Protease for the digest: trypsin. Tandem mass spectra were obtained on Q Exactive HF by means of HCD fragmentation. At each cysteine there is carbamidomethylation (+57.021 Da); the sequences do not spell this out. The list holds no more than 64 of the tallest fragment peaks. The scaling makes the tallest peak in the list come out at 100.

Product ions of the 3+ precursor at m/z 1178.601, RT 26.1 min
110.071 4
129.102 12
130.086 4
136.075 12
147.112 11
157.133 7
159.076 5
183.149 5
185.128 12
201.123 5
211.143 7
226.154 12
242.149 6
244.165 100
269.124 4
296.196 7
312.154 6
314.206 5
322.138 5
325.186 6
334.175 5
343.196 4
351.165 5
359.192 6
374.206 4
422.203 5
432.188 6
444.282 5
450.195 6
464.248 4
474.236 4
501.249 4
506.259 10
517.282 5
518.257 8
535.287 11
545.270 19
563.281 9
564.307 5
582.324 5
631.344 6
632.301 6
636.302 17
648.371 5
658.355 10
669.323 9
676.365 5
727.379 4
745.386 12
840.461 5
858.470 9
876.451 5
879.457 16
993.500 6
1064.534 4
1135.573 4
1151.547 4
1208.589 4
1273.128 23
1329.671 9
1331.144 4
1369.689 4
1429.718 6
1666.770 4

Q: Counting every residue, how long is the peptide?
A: It has 34 residues.

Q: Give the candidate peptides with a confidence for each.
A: LAGTGYLSILPVDQGIEHSAAASFAANPLYFDPK
Certainty: confident

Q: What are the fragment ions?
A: imm H at 110.07 | y1-H2O at 129.10 | y1-NH3 at 130.09 | imm Y at 136.08 | y1 at 147.11 | a2 at 157.13 | internal GT at 159.08 | internal LP-CO at 183.15 | b2 at 185.13 | internal LS at 201.12 | internal LP at 211.14 | y2-H2O at 226.15 | b3 at 242.15 | y2 at 244.17 | internal LSI-H2O at 296.20 | internal PVD at 312.15 | internal LSI at 314.21 | internal TGY at 322.14 | b4-H2O at 325.19 | internal GYL at 334.18 | b4 at 343.20 | y3 at 359.19 | internal PLY at 374.21 | y4 at 506.26 | a6 at 535.29 | b6-H2O at 545.27 | b6 at 563.28 | internal PLYFD at 636.30 | a7 at 648.37 | b7-H2O at 658.36 | y5 at 669.32 | b7 at 676.37 | b8-H2O at 745.39 | b9-H2O at 858.47 | y7 at 879.46 | y8 at 993.50 | y9 at 1064.53 | y10 at 1135.57 | y24++ at 1273.13 | y25++ at 1329.67 | y27++ at 1429.72